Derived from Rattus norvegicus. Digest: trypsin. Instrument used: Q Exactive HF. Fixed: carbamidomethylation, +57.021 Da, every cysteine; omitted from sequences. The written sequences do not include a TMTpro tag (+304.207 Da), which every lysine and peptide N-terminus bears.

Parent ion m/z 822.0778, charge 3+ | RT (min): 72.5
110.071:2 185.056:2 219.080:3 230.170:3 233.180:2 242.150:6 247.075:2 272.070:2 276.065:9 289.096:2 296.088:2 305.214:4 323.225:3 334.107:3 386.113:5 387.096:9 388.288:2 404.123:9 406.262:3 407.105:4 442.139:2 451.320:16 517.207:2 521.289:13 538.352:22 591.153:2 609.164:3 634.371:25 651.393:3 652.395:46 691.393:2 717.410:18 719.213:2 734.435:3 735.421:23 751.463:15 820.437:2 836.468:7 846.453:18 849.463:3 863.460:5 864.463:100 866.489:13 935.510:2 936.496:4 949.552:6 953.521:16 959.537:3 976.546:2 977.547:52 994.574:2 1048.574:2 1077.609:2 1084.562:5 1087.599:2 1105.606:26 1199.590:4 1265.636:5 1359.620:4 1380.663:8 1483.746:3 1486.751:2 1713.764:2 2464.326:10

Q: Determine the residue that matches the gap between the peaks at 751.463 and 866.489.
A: The two peaks differ by 115.026; this matches aspartate (D), residue mass 115.027.

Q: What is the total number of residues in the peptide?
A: Its length is 16 residues.

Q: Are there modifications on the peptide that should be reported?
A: No modification to report.

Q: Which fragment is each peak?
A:
mz,ion
451.320,y1
538.352,y2
652.395,y3
751.463,y4
866.489,y5
953.521,y6
1084.562,y7
1199.590,y8
1359.620,y9
406.262,b1
521.289,b2
634.371,b3
735.421,b4
864.463,b5
977.547,b6
1105.606,b7
1265.636,b8
1380.663,b9
1713.764,b12
734.435,y4-NH3
849.463,y5-NH3
935.510,y6-H2O
936.496,y6-NH3
717.410,b4-H2O
846.453,b5-H2O
959.537,b6-H2O
1087.599,b7-H2O
836.468,a5
949.552,a6
1077.609,a7
219.080,internal-MS
242.150,internal-IQ
247.075,internal-DM
276.065,internal-CD
289.096,internal-QC
334.107,internal-DMS
404.123,internal-QCD
407.105,internal-CDM
517.207,internal-IQCD
305.214,whole tag

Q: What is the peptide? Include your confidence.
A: {"TDLTEIQCDMSDVNSK": "very strong"}

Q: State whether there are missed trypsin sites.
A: Zero missed sites.

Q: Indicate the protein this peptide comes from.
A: Microtubule-actin crosslinking factor 1 (Macf1, A0A8I6AP57), residues 4397 to 4412.